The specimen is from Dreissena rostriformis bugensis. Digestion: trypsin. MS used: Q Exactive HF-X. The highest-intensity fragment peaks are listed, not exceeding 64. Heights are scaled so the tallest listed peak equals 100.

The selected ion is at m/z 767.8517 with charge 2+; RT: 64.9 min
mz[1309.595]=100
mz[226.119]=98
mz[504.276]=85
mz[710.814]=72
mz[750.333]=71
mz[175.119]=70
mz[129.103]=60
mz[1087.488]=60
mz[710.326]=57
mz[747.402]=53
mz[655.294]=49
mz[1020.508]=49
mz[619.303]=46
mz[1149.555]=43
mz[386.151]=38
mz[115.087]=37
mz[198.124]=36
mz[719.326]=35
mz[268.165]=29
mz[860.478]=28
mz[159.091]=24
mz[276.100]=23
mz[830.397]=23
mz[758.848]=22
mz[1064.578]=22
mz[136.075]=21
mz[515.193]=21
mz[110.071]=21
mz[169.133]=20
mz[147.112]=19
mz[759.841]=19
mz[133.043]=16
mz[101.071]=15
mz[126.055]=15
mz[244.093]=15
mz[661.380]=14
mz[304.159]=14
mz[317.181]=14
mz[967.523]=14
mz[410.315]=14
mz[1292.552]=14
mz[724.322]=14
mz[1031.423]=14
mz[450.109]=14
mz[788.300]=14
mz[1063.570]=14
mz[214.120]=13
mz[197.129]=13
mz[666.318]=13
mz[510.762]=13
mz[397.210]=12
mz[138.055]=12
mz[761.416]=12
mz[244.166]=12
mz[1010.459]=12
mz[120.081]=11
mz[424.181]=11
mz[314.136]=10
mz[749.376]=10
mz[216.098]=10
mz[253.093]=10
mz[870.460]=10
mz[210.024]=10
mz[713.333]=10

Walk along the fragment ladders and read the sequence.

The uncharged mass of the precursor at m/z 767.8517 (2+) is 1533.689 Da.

y-ion series, C-terminus onward, starting at 19.018 (water plus a proton):
y1 175.119: +156.101 = R
y2 304.159: +129.040 = E
y4 504.276: +200.117 = maybe L/I + S, or T + V; order not shown
y5 619.303: +115.027 = D
y6 747.402: +128.099 = K
y7 860.478: +113.076 = L/I
y8 1020.508: +160.030 = C(+57.02)
y9 1149.555: +129.047 = E
y10 1309.595: +160.040 = C(+57.02)
What remains between the final y ion and the whole peptide (MH+)? 225.10 = maybe P + Q; order not shown

b ladder as read from the N-terminus, with a proton (1.007) as the base:
b2 226.119: +225.112 = maybe P + Q; order not shown
b3 386.151: +160.032 = C(+57.02)
b4 515.193: +129.042 = E
b6 788.300: +273.107 = maybe C(+57.02) + L/I, or S + W; order not shown
b8 1031.423: +243.123 = maybe D + K, or R + S; order not shown

These singly charged ions give only part of the sequence: [225.112]C(cam)EC(cam)LKD[200.117]ER. Leu and Ile weigh the same, so both are written L.

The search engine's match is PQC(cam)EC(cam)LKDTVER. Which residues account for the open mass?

- PQ: calculated 225.111, observed 225.112
- TV: calculated 200.116, observed 200.117
Total: 1533.692 Da calculated, 1533.689 Da from the precursor.

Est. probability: 0.99
Annotated peaks:
175.119	y1 +R
304.159	y2 +E
504.276	y4 +TV
619.303	y5 +D
747.402	y6 +K
860.478	y7 +L
1020.508	y8 +C(cam)
510.762	y8++
1149.555	y9 +E
1309.595	y10 +C(cam)
655.294	y10++
719.326	y11++ +Q
226.119	b2 +PQ
386.151	b3 +C(cam)
515.193	b4 +E
788.300	b6 +C(cam)L
1031.423	b8 +KD
1292.552	y10-NH3
710.326	y11-H2O++
710.814	y11-NH3++
198.124	a2
758.848	parent-H2O++
450.109	int(C(cam)EC(cam))
101.071	imm(Q)
133.043	imm(C(cam))